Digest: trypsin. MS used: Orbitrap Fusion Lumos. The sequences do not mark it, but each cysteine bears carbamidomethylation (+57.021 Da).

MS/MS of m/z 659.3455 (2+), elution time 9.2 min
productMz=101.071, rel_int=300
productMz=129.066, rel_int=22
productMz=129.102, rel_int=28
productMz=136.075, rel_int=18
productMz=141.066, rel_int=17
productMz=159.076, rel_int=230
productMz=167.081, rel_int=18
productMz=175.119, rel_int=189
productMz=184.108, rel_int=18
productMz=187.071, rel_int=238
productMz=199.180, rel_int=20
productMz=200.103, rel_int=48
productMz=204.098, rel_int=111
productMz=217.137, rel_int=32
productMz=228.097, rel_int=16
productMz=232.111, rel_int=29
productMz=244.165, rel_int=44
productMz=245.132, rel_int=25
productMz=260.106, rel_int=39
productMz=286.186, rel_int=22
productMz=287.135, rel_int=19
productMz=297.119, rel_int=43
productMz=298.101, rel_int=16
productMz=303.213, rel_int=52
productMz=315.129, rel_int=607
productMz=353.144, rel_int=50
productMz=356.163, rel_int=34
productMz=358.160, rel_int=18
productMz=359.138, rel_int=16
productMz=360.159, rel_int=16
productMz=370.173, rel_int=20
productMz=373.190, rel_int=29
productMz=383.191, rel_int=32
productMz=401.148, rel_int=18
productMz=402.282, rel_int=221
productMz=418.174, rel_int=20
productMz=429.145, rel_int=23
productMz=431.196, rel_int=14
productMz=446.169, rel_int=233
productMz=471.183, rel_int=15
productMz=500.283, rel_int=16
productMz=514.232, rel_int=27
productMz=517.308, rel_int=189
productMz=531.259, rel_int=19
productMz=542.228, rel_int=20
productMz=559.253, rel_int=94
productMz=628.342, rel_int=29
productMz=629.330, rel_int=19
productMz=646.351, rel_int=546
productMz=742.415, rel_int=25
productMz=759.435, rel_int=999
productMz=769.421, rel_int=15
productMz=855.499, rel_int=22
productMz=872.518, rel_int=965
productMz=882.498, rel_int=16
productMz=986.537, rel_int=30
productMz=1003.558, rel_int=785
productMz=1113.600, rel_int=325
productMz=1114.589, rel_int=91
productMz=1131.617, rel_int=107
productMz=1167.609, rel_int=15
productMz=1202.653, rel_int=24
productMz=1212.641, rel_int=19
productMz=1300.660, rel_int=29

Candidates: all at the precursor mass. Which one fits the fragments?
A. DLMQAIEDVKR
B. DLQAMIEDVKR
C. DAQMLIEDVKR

DAQMLIEDVKR, labeled C. A count of matched b and y ions gives 9 for A, 8 for B and 14 for C.

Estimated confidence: secure
Identified fragments: 101.071 = Q immonium; 159.076 = a2; 175.119 = y1; 187.071 = b2; 200.103 = int AQ; 217.137 = int ML-CO; 232.111 = int QM-CO; 245.132 = int ML; 260.106 = int QM; 286.186 = y2-NH3; 287.135 = a3; 297.119 = b3-H2O; 298.101 = b3-NH3; 303.213 = y2; 315.129 = b3; 358.160 = int IED; 373.190 = int QML; 402.282 = y3; 418.174 = a4; 429.145 = b4-NH3; 446.169 = b4; 500.283 = y4-NH3; 517.308 = y4; 531.259 = a5; 542.228 = b5-NH3; 559.253 = b5; 628.342 = y5-H2O; 629.330 = y5-NH3; 646.351 = y5; 742.415 = y6-NH3; 759.435 = y6; 855.499 = y7-NH3; 872.518 = y7; 986.537 = y8-NH3; 1003.558 = y8; 1113.600 = y9-H2O; 1114.589 = y9-NH3; 1131.617 = y9; 1202.653 = y10